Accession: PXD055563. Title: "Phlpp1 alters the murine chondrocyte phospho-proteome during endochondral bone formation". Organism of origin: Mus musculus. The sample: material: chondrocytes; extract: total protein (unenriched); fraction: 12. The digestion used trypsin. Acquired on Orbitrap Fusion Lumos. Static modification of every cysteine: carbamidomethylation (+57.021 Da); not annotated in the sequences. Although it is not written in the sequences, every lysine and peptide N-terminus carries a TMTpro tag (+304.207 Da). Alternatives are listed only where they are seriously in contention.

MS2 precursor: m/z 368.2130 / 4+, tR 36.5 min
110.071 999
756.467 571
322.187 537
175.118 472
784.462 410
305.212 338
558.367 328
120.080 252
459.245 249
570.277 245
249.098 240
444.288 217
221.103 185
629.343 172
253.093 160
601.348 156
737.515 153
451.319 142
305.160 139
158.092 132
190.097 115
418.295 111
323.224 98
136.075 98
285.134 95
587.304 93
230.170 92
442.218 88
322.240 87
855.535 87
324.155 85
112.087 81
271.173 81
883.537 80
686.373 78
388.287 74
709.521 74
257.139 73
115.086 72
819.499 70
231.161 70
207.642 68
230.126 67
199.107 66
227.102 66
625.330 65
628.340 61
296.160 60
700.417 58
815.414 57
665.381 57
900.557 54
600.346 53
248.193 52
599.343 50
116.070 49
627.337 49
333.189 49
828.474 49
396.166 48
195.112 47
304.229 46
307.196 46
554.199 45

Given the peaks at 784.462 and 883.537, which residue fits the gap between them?
It works out to 99.075, which fits valine (V) (residue mass 99.068).

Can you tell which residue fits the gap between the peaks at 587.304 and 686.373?
The two peaks differ by 99.069; this matches valine (V), residue mass 99.068.

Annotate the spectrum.
y1 +R = 175.12, y2 +F = 322.19, y3 +H = 459.25, y3++ = 230.13, y4 +Q = 587.30, y5 +V = 686.37, y6 +E = 815.41, b1++ +R = 231.16, b2 +P = 558.37, b4 +PE = 784.46, b5 +V = 883.54, y1-NH3 = 158.09, y2-NH3 = 305.16, y3-NH3 = 442.22, y4-NH3 = 570.28, b2-NH3++ = 271.17, a4 = 756.47, a5 = 855.54, internal-PP = 195.11, internal-PE-CO = 199.11, internal-PE = 227.10, internal-HF-CO = 257.14, internal-HF = 285.13, internal-PPE = 324.16, imm. H = 110.07, imm. R-NH3 = 112.09, imm. F = 120.08, intact tag = 305.21

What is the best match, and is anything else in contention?
RPPEVQHFR (99%)